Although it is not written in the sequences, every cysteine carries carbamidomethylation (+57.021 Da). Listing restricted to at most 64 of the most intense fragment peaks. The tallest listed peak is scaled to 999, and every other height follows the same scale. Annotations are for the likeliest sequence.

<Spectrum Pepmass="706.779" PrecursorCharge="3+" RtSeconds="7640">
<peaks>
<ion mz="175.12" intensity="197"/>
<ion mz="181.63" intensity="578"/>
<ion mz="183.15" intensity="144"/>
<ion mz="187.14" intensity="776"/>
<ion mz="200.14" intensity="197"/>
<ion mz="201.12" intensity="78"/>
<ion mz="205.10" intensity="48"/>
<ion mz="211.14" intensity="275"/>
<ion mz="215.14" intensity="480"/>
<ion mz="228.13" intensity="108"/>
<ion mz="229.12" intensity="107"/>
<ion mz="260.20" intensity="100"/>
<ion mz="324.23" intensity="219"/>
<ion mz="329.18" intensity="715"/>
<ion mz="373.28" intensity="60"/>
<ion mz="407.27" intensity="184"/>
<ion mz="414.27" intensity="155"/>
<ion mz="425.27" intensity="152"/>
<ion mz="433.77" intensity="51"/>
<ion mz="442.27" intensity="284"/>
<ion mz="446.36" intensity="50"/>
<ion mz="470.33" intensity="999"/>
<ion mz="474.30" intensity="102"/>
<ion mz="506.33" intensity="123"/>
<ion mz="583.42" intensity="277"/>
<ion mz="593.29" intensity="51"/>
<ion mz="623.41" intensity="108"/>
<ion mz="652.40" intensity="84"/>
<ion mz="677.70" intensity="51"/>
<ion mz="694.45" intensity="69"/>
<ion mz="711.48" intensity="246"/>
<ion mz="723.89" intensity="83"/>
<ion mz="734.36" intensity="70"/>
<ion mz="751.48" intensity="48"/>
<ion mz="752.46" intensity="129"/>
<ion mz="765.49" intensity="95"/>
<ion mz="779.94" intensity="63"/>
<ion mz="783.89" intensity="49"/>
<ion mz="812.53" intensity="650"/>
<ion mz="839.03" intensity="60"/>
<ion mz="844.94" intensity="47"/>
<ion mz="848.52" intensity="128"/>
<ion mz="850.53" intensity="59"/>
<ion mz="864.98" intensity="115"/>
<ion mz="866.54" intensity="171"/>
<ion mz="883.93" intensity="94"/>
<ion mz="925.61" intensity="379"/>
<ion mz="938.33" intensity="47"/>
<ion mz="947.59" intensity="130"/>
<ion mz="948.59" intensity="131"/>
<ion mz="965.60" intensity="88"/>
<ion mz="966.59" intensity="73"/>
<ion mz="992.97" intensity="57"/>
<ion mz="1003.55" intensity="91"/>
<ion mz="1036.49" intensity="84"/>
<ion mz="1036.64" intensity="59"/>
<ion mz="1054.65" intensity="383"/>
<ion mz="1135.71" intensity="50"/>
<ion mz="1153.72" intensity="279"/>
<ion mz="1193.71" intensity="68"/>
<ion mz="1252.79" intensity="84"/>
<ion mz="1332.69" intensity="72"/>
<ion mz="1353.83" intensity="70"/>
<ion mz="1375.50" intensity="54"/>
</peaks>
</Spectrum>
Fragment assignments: {"183.15": "internal-IP-28", "187.14": "y3(2+)", "200.14": "internal-IN-28", "201.12": "internal-TV", "211.14": "internal-IP", "215.14": "b2", "228.13": "internal-IN", "229.12": "internal-VE", "260.20": "y2", "324.23": "internal-IPL", "329.18": "b3", "373.28": "y3", "414.27": "a4", "442.27": "b4", "470.33": "y4", "583.42": "y5", "623.41": "internal-PLLTVV", "652.40": "b6", "694.45": "y6-17", "711.48": "y6", "765.49": "b7", "812.53": "y7", "839.03": "y15(2+)", "848.52": "b8-18", "866.54": "b8", "925.61": "y8", "947.59": "b9-18", "948.59": "b9-17", "965.60": "b9", "1036.64": "y9-18", "1054.65": "y9", "1135.71": "y10-18", "1153.72": "y10", "1193.71": "b11", "1252.79": "y11", "1353.83": "y12"}
Match: TINIPLLTVVELTQLPLLK, near certain
Intensity explained: 75% | Bond coverage: 15 of 18 | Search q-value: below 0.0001 | Precursor neutral mass: 2117.315 Da

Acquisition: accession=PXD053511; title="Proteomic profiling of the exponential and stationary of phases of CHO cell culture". The sample material stems from Cricetulus griseus. A non-antibody-producing CHO-K1GS cell line was grown in shake flasks to compare the proteome of exponential and stationary growth phases. Cells were harvested at 96 h (exponential, n = 4 flasks) and at 168 h (stationary, n = 4 flasks) after seeding. Experimental condition: strain: CHO-K1GS (non-antibody producing); material: cell pellet; medium: CD FortiCHO with 4 mM L-glutamine; treatment: cycloheximide before harvest; dose: 100 µg/ml for 5 min; time: 96 h (exponential phase). Proteins were cut into peptides with trypsin. Spectra were recorded on Orbitrap Eclipse using HCD fragmentation.